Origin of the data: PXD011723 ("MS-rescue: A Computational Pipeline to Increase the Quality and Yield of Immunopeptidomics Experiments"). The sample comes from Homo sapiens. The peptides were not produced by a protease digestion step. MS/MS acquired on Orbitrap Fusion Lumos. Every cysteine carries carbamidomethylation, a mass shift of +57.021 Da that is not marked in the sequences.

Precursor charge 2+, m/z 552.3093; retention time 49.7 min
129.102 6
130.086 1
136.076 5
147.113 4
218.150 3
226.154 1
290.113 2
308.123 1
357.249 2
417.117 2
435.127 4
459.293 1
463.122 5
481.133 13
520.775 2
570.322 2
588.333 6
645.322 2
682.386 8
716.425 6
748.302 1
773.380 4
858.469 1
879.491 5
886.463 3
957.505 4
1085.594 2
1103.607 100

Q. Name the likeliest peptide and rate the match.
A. (-17.03)-QLYKEQLAK (0.99)

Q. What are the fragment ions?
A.
147.113  y1
218.150  y2
459.293  y4
588.333  y5
716.425  y6
879.491  y7
645.322  b5
773.380  b6
886.463  b7
957.505  b8
129.102  y1-H2O
130.086  y1-NH3
570.322  y5-H2O
858.469  a7
1103.607  precursor
136.076  Imm-Y